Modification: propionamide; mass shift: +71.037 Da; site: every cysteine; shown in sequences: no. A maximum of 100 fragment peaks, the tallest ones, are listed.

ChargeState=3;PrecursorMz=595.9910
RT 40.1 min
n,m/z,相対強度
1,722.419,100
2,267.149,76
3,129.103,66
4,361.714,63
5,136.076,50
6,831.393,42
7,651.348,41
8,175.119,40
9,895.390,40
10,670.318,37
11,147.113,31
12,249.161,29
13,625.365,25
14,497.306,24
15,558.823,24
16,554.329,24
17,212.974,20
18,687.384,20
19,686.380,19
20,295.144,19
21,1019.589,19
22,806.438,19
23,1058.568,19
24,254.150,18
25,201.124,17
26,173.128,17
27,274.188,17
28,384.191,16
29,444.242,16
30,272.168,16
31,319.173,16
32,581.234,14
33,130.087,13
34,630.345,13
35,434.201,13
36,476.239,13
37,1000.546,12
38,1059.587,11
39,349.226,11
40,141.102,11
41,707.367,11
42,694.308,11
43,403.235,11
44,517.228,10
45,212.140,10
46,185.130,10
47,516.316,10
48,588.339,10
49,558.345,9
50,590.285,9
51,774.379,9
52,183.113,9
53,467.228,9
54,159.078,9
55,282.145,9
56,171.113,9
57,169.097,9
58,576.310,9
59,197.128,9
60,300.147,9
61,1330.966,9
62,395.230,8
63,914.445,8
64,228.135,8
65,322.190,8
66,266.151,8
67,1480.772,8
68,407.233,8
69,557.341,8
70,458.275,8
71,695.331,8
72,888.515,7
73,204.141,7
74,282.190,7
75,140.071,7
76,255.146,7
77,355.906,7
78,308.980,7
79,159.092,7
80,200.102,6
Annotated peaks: y8 722.419, y1-H2O 129.103, y8^2+ 361.714, b6 670.318, y1 147.113, y5^2+ 249.161, y7 625.365, y5 497.306, y12^2+ 558.823, y6 554.329, y11 1019.589, int PGV 254.150, b7^2+ 384.191, y1-NH3 130.087, b9^2+ 476.239, b10-CH4SO 1000.546, b9-H2O^2+ 467.228, int PPS 282.145, b5^2+ 300.147, int PPSL 395.230, int PPA 266.151
Top candidate: M(+15.99)EKPPAPPSLPAGPPGVK (prob. 0.99)
Modified residues: oxidation on M1
Molecular formula: C81H132N20O23S
Calculated monoisotopic mass: 1784.9495 Da
Intensity explained: 39%
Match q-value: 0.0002
Species: Bos taurus
Residues the ladder does not order: M1-P5, P8-S9, P14-V17
Apparently also in the isolation window: FFSNLM(+15.99)DSGR (2+), giving y1 175.119, b2 295.144, y3 319.173, y4 434.201, y5 581.234, y8 895.390

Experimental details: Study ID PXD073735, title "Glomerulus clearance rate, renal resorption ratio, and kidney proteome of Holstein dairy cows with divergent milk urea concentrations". The sample was obtained from Bos taurus. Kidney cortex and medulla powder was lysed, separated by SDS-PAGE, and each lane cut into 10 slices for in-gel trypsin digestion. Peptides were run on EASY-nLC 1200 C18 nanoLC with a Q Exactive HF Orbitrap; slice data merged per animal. Conditions of this sample: strain: German Holstein; material: kidney cortex and medulla; medium: total mixed ration, 15% crude protein. The peptides result from digestion with trypsin. The measurements were made on Q Exactive HF.